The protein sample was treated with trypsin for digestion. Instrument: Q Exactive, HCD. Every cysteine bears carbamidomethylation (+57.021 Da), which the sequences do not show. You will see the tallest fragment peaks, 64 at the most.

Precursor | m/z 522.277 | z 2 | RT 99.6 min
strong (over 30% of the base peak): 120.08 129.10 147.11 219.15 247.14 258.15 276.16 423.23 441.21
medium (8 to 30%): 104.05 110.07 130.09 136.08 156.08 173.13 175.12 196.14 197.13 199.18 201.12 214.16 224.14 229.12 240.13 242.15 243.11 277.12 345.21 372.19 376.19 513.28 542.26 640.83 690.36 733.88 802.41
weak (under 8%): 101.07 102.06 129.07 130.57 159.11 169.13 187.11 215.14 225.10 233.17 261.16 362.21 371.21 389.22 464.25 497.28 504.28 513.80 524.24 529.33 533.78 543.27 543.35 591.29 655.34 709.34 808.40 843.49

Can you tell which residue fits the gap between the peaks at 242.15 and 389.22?
Gap: 147.07 | Match: phenylalanine (F) | Residue mass: 147.07

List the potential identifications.
QLFLTPTSH
Chance of being right: 0.99

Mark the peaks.
156.08: y1 | 243.11: y2 | 441.21: y4 | 542.26: y5 | 655.34: y6 | 802.41: y7 | 242.15: b2 | 389.22: b3 | 225.10: y2-H2O | 524.24: y5-H2O | 224.14: b2-H2O | 371.21: b3-H2O | 372.19: b3-NH3 | 101.07: a1 | 214.16: a2 | 513.28: precursor-H2O²⁺ | 362.21: int FLT | 110.07: immonium H | 120.08: immonium F

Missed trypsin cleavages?
There are none.

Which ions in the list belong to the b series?
b2 and b3.

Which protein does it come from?
Hermansky-Pudlak syndrome 1 protein homolog (RCJMB04_25f7, Q5ZIL0, Gallus gallus), residues 490 to 498 (other genes whose proteins hold it: 1).